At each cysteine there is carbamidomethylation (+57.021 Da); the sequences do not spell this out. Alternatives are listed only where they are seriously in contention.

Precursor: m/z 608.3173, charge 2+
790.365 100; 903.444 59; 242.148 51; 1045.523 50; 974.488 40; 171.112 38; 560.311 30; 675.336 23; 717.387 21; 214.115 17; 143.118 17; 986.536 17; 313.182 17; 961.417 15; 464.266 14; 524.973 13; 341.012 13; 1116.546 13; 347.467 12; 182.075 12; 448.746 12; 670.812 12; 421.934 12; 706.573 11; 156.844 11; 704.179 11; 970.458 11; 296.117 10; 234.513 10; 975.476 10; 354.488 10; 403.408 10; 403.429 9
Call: unassigned

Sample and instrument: Sample organism: Homo sapiens. How were the ions fragmented? By HCD.